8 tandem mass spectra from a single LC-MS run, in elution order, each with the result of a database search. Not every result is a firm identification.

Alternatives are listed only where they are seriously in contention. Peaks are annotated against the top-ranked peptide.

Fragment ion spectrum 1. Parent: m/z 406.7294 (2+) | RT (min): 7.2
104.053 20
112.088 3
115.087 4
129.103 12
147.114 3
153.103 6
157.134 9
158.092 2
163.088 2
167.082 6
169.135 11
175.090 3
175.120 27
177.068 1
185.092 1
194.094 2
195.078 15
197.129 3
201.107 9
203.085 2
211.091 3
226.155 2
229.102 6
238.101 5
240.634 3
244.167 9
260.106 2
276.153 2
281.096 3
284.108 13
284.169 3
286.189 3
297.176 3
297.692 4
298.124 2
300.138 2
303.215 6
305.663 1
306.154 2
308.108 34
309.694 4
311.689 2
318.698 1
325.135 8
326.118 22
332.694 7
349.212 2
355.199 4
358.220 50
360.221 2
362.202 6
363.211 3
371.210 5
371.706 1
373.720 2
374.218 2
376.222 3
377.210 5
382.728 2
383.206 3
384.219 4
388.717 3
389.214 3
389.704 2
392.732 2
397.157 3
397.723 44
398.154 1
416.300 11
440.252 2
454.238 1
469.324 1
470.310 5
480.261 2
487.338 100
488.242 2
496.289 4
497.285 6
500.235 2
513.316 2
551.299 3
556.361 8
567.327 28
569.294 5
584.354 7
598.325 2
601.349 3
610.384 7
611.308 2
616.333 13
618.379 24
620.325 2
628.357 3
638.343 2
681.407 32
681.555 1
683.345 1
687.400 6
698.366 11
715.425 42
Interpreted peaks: 175.12 = y1 +R | 303.22 = y2 +K | 416.30 = y3 +I | 487.34 = y4 +A | 618.38 = y5 +M | 309.69 = y5++ | 715.43 = y6 +P | 358.22 = y6++ | 195.08 = b2 +N(-nh3)P | 326.12 = b3 +M | 397.16 = b4 +A | 638.34 = b6 +IK | 158.09 = y1-NH3 | 286.19 = y2-NH3 | 469.32 = y4-H2O | 470.31 = y4-NH3 | 601.35 = y5-NH3 | 177.07 = b2-H2O | 308.11 = b3-H2O | 620.33 = b6-H2O | 167.08 = a2 | 298.12 = a3 | 397.72 = prec-H2O++ | 175.09 = internal MA-CO | 201.11 = internal PM-CO | 203.09 = internal MA | 229.10 = internal PM | 300.14 = internal PMA | 104.05 = imm M | 112.09 = imm R-NH3
Leading candidate: N(-nh3)PMAIKR 90%
Molecular formula: C35H61N11O9S | Calculated monoisotopic mass: 811.4374 Da | Bonds covered: 6 of 6

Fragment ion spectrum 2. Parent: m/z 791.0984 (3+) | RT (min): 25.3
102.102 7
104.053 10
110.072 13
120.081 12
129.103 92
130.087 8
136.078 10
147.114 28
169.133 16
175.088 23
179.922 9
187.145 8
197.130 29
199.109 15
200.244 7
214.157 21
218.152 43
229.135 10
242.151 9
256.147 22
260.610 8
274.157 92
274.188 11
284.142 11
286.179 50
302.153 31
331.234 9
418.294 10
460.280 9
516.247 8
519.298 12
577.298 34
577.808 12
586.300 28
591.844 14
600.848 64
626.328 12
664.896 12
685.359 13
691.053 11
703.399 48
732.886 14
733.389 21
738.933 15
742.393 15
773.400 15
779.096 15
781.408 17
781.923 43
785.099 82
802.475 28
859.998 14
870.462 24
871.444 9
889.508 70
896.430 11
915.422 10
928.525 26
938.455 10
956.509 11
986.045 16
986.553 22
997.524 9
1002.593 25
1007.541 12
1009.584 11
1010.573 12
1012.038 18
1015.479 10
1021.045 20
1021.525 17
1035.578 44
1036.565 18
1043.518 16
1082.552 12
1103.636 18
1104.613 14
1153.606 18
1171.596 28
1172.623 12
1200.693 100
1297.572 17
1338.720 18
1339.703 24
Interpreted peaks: 147.11 = y1 +K | 218.15 = y2 +A | 331.23 = y3 +L | 460.28 = y4 +E | 703.40 = y7 +TAA | 802.48 = y8 +V | 889.51 = y9 +S | 1002.59 = y10 +L | 1103.64 = y11 +T | 1200.69 = y12 +P | 600.85 = y12++ | 664.90 = y13++ +K | 860.00 = y16++ +KDF | 928.53 = y17++ +H | 986.05 = y18++ +D | 1035.58 = y19++ +V | 302.15 = b2 +W(ox)V | 516.25 = b4 +VD | 781.41 = b6 +HK | 896.43 = b7 +D | 1043.52 = b8 +F | 1171.60 = b9 +K | 586.30 = b9++ | 685.36 = b11++ +PT | 956.51 = b17++ | 1021.05 = b18++ +E | 129.10 = y1-H2O | 130.09 = y1-NH3 | 591.84 = y12-H2O++ | 284.14 = b2-H2O | 1153.61 = b9-H2O | 577.30 = b9-H2O++ | 626.33 = b10-NH3++ | 732.89 = b12-H2O++ | 733.39 = b12-NH3++ | 1012.04 = b18-H2O++ | 175.09 = a1 | 274.16 = a2 | 785.10 = prec-H2O+++ | 199.11 = internal PT | 519.30 = internal KDFK | 110.07 = imm H | 120.08 = imm F | 986.55 = y18++ isotope
Leading candidate: W(ox)VVDHKDFKPTLSVTAAELAK 75%

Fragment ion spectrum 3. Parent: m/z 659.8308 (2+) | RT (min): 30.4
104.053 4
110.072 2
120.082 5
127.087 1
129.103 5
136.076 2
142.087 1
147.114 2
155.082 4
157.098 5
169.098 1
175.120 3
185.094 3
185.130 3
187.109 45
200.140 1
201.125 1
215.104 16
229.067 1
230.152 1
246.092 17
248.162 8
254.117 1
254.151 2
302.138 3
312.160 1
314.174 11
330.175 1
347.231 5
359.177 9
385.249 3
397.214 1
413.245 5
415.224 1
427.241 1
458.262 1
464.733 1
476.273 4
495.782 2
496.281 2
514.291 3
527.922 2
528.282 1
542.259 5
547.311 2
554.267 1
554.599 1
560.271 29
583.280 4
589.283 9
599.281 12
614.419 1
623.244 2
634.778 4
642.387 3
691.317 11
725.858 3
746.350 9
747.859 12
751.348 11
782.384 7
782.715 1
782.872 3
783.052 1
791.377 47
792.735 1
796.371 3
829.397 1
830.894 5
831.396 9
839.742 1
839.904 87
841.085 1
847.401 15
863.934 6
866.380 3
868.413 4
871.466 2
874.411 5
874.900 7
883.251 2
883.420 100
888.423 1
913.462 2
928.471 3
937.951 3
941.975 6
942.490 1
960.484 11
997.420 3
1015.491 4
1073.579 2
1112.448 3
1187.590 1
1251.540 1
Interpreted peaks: 147.11 = y1 +K | 542.26 = y6 | 599.28 = y7 +G | 746.35 = y8 +F | 847.40 = y9 +T | 960.48 = y10 +L | 1073.58 = y11 +I | 246.09 = b2 +MN | 359.18 = b3 +I | 129.10 = y1-H2O | 187.11 = y2-NH3 | 330.18 = y4-H2O | 829.40 = y9-H2O | 528.28 = y11-H2O++ | 229.07 = b2-NH3 | 104.05 = imm M | 120.08 = imm F
Leading candidate: MNILTFGPN(-nh3)GSGK 50%

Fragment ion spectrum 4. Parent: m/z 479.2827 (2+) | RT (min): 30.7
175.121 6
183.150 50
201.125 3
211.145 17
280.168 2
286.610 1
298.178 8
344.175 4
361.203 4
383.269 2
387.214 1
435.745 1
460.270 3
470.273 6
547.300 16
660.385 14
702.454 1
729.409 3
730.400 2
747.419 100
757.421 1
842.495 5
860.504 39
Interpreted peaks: 175.12 = y1 +R | 361.20 = y2 +W | 460.27 = y3 +V | 547.30 = y4 +S | 660.39 = y5 +L | 747.42 = y6 +S | 860.50 = y7 +L | 211.15 = b2 +PL | 298.18 = b3 +S | 344.18 = y2-NH3 | 729.41 = y6-H2O | 842.50 = y7-H2O | 280.17 = b3-H2O | 183.15 = a2 | 470.27 = prec-H2O++ | 201.13 = internal LS
Leading candidate: PLSLSVWR 99%
Molecular formula: C45H72N12O11 | Calculated monoisotopic mass: 956.5444 Da | Bonds covered: 7 of 7 | Peptide ends: one end was not made by the enzyme

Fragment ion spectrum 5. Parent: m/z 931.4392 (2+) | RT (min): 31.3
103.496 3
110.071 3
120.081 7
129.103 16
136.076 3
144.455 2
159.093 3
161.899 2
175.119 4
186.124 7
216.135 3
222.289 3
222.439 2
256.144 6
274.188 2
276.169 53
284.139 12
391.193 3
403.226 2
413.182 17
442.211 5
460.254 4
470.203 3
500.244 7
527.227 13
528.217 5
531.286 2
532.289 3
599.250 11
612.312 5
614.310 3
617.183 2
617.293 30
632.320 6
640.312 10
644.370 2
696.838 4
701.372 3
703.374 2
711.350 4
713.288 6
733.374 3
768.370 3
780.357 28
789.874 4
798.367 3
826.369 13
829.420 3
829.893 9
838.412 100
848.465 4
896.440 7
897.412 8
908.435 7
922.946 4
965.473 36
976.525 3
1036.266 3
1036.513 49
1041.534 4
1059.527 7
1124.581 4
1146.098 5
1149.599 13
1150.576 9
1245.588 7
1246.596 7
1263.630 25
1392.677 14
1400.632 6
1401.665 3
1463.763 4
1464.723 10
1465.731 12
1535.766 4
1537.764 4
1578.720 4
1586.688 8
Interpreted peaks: 175.12 = y1 +R | 276.17 = y2 +T | 391.19 = y3 +D | 617.29 = y5 +PE | 780.36 = y6 +Y | 908.44 = y7 +K | 965.47 = y8 +G | 1036.51 = y9 +A | 1149.60 = y10 +I | 1263.63 = y11 +N | 632.32 = y11++ | 1392.68 = y12 +E | 696.84 = y12++ | 789.87 = y13++ +W | 838.41 = y14++ +P | 470.20 = b4 | 599.25 = b5 +E | 713.29 = b6 +N | 826.37 = b7 +I | 897.41 = b8 +A | 1245.59 = b11 +GKY | 1586.69 = b14 +PED | 1246.60 = y11-NH3 | 829.89 = y14-NH3++ | 442.21 = a4 | 186.12 = internal GK | 256.14 = internal PW-CO | 284.14 = internal PW | 413.18 = internal PWE | 527.23 = internal PWEN | 640.31 = internal PWENI | 711.35 = internal PWENIA | 136.08 = imm Y | 159.09 = imm W
Leading candidate: ADPWENIAGKYPEDTR 90%
Molecular formula: C82H120N22O28 | Calculated monoisotopic mass: 1860.8642 Da | Bonds covered: 13 of 15 | Peptide ends: one end was not made by the enzyme

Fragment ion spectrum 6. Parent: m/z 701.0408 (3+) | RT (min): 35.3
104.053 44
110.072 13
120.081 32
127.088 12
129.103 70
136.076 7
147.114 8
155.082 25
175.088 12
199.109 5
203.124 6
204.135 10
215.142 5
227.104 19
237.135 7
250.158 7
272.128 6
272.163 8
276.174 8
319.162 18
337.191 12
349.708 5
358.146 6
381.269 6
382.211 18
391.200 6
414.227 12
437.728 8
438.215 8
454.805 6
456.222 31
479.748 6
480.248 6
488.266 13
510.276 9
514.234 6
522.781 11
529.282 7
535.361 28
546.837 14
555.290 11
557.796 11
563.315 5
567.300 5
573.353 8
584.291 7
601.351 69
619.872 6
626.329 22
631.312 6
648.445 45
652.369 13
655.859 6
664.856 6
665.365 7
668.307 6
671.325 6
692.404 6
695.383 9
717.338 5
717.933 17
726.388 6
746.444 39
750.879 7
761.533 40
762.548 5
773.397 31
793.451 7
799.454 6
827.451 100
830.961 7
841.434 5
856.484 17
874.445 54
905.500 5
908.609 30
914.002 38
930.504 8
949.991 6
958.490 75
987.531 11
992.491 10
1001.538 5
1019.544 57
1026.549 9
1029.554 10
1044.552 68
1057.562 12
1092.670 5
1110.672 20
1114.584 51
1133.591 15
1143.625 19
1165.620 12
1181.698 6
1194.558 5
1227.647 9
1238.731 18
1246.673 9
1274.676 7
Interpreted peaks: 147.11 = y1 +K | 204.14 = y2 +G | 319.16 = y3 +N(deam) | 456.22 = y4 +H | 555.29 = y5 +V | 626.33 = y6 +A | 773.40 = y7 +F | 874.45 = y8 +T | 437.73 = y8++ | 987.53 = y9 +L | 1044.55 = y10 +G | 522.78 = y10++ | 1143.63 = y11 +V | 1274.68 = y12 +M | 750.88 = y14++ +PE | 488.27 = b4 | 601.35 = b5 +L | 349.71 = b6++ +P | 827.45 = b7 +E | 414.23 = b7++ | 958.49 = b8 +M | 479.75 = b8++ | 1057.56 = b9 +V | 529.28 = b9++ | 1114.58 = b10 +G | 557.80 = b10++ | 1227.65 = b11 +L | 664.86 = b12++ +T | 129.10 = y1-H2O | 1026.55 = y10-H2O | 563.32 = y11-H2O++ | 655.86 = b12-H2O++ | 573.35 = a5 | 799.45 = a7 | 199.11 = internal PE-CO | 215.14 = internal LT | 227.10 = internal PE | 237.14 = internal VH | 272.16 = internal GLT | 358.15 = internal PEM | 514.23 = internal PEMVG | 104.05 = imm M | 110.07 = imm H | 120.08 = imm F | 480.25 = b8++ isotope
Leading candidate: RSMILPEMVGLTFAVHN(deam)GK 99%
Molecular formula: C93H153N25O26S2 | Calculated monoisotopic mass: 2100.0860 Da | Bonds covered: 15 of 18

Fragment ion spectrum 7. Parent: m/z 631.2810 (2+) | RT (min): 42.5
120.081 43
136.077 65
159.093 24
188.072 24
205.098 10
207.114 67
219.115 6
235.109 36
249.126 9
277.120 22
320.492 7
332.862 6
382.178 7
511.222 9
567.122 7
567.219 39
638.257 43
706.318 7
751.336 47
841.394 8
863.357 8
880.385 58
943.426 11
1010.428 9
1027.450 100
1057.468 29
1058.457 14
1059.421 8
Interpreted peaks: 205.10 = y1 +W | 567.22 = y4 +PE(na)N | 638.26 = y5 +A | 751.34 = y6 +I | 880.39 = y7 +E | 1027.45 = y8 +F | 235.11 = b2 +AY | 382.18 = b3 +F | 511.22 = b4 +E | 943.43 = b8 | 1057.47 = b9 +N | 863.36 = y7-NH3 | 1010.43 = y8-NH3 | 207.11 = a2 | 249.13 = internal FE-CO | 277.12 = internal FE | 120.08 = imm F | 136.08 = imm Y | 159.09 = imm W
Leading candidate: AYFEIAPENW + a sodium ion in place of a proton (+21.982 Da) (site open) 90%

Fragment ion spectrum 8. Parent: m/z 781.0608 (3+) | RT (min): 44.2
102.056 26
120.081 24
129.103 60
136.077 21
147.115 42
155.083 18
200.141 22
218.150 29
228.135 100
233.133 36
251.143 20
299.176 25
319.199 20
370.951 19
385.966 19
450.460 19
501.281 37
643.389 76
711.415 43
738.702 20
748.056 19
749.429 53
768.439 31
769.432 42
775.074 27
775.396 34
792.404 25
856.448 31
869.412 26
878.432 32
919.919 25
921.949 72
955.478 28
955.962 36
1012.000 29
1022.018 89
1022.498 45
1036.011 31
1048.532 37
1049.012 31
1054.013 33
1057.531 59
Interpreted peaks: 147.12 = y1 +K | 218.15 = y2 +A | 319.20 = y3 +T | 792.40 = y15++ | 878.43 = y17++ +GD | 921.95 = y18++ +S | 1022.02 = y20++ +SI | 1057.53 = y21++ +A | 228.14 = b3 +GAV | 299.18 = b4 +A | 129.10 = y1-H2O | 869.41 = y17-H2O++ | 1048.53 = y21-H2O++ | 1049.01 = y21-NH3++ | 200.14 = a3 | 775.07 = prec-H2O+++ | 775.40 = prec-NH3+++
Leading candidate: GAVASISGDNTGTINEVLTALTAK with a calcium ion in place of two protons (+37.947 Da); the site is not settled 40%

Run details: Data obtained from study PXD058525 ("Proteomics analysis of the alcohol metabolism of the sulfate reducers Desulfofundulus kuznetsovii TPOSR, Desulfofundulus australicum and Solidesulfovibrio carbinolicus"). Mid-exponential cells pelleted, sonicated, reduced (DTT), urea-denatured, acrylamide-alkylated, protein aggregation capture on magnetic beads, on-bead trypsin digestion, C8 cleanup; label-free nLC-MS/MS on Orbitrap Exploris 480. Experimental condition: material: cells; genotype: wild type; treatment: electron donor: ethanol; dose: 20 mM; medium: sulfate basal medium with cobalt and vitamin B12; time: mid-exponential phase. Proteolysis was carried out with trypsin. Data were collected with HCD fragmentation on Orbitrap Exploris 480.